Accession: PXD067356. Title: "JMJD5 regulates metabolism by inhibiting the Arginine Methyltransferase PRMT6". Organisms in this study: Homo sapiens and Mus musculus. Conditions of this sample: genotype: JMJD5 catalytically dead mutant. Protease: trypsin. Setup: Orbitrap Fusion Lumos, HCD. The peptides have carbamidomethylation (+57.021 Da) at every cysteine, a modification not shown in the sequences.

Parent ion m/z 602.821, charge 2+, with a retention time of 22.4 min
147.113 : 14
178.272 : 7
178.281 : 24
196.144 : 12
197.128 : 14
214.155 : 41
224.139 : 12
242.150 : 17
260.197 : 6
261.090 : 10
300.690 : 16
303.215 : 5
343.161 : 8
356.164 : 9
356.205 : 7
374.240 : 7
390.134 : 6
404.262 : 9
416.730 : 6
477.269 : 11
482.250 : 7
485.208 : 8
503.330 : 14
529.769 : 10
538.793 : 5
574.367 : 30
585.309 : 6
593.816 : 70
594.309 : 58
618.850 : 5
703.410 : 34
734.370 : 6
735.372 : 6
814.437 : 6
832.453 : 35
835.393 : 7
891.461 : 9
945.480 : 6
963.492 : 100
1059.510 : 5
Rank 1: QIMEEAVTRK
Match probability: 99%
Other candidates: none
Matched intensity: 77%; Backbone bonds with an ion: 9 of 9; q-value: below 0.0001; Order taken from the database: none
Ion assignments: 147.113 -> y1, 214.155 -> a2, 224.139 -> b2-H2O, 242.150 -> b2, 261.090 -> internal ME, 303.215 -> y2, 356.164 -> b3-NH3, 390.134 -> internal MEE, 404.262 -> y3, 416.730 -> y7^2, 482.250 -> y8^2, 485.208 -> b4-NH3, 503.330 -> y4, 529.769 -> b9^2, 538.793 -> y9^2, 574.367 -> y5, 593.816 -> p-H2O^2, 594.309 -> p-NH3^2, 703.410 -> y6, 814.437 -> y7-H2O, 832.453 -> y7, 945.480 -> y8-H2O, 963.492 -> y8